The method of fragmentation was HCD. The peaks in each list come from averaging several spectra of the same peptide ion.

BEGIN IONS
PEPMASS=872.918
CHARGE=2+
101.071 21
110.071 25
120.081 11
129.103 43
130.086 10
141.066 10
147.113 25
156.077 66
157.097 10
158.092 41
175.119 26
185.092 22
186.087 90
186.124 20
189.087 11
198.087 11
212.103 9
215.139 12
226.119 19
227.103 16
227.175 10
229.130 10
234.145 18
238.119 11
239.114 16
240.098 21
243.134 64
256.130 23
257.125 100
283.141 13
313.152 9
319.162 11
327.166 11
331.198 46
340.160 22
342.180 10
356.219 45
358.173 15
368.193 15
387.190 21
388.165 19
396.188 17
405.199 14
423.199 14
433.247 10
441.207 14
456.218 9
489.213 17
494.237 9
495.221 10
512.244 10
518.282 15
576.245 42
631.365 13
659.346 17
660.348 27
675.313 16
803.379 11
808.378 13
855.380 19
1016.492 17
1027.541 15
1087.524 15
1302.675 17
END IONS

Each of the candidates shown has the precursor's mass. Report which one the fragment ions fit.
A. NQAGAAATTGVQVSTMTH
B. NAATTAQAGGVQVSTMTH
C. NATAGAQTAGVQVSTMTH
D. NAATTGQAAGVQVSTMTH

Answer: B (NAATTAQAGGVQVSTMTH). Tally of matched b and y ions: 7 for A, 11 for B, 9 for C and 9 for D.

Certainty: very high
Matched peaks: Imm-Q 101.071, Imm-H 110.071, int GV-28 129.103, y1 156.077, int GV 157.097, a2 158.092, b2 186.087, int ST 189.087, a3 229.130, b3-18 239.114, b3-17 240.098, b3 257.125, b4-18 340.160, int GGVQ 342.180, b4 358.173, y3 388.165, b5-18 441.207, y4 489.213, b6-18 512.244, y5 576.245, y6 675.313, y7 803.379, y10 1016.492, y11 1087.524